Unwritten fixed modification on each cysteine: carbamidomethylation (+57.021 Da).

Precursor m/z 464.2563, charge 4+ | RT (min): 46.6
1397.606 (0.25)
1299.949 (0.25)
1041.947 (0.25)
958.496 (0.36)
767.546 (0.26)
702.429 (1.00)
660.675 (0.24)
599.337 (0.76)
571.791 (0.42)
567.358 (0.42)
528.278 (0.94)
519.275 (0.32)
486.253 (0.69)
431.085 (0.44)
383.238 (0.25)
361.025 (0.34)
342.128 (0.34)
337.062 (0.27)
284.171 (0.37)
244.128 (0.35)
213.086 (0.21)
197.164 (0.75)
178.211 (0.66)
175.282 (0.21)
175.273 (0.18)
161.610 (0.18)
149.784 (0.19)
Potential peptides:
1. KDELLLSPDEFAIVHK	99%
Mods: none; Chemical formula: C85H136N20O26; Calculated monoisotopic mass: 1852.9935 Da; Protein: Transcription termination factor Rho (rho, I7G6F1); Residues: 625-640; Species: Mycolicibacterium smegmatis; Neutral mass: 1852.996 Da; Stretches of unproven order: K1-D2, E3-L4, D9-F11, A12-I13, H15-K16
Annotation: 284.17 y2 | 383.24 y3 | 567.36 y5 | 958.50 y8 | 528.28 y9^2+ | 571.79 y10^2+ | 244.13 b2 | 486.25 b4 | 599.34 b5 | 519.28 y9-H2O^2+ | 213.09 internal-PD | 342.13 internal-PDE

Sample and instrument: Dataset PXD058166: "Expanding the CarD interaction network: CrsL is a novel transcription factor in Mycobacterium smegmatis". Species of origin: Mycolicibacterium smegmatis. Proteins were proteolysed with trypsin. MS/MS on Orbitrap Fusion Lumos, fragmentation by HCD.